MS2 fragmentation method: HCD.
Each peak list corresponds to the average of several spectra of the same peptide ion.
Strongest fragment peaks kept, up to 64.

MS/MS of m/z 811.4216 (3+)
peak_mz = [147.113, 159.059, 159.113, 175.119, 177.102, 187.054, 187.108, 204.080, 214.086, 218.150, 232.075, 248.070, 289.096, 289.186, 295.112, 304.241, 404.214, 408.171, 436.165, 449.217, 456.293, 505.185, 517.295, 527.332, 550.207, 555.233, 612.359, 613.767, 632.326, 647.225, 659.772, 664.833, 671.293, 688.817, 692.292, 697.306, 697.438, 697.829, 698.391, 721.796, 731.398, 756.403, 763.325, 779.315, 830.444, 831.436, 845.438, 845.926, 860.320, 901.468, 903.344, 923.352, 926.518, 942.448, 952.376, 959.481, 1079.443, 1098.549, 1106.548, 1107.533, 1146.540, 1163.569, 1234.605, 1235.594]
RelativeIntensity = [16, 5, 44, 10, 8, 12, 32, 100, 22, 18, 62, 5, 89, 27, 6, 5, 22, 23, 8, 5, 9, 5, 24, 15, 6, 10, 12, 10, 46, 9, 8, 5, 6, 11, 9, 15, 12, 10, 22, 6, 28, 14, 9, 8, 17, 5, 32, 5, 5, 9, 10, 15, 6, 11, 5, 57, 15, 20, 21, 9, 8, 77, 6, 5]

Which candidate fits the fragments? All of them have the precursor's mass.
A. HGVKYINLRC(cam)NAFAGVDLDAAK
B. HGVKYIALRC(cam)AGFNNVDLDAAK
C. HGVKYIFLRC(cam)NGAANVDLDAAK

HGVKYIALRC(cam)AGFNNVDLDAAK, labeled B. For the b and y ions, the match counts are 8 for A, 13 for B and 9 for C.

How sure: confident, 99%
Identified fragments: 147.11 [y1], 218.15 [y2], 289.10 [int. C(cam)AG], 289.19 [y3], 404.21 [y4], 436.17 [int. C(cam)AGF], 517.30 [y5], 632.33 [y6], 688.82 [y13-H2O^2], 697.83 [y13^2], 731.40 [y7], 845.44 [y8], 942.45 [y9-NH3], 959.48 [y9], 1106.55 [y10], 1107.53 [y10 iso1], 1146.54 [y11-NH3], 1163.57 [y11], 1234.61 [y12], 1235.59 [y12 iso1]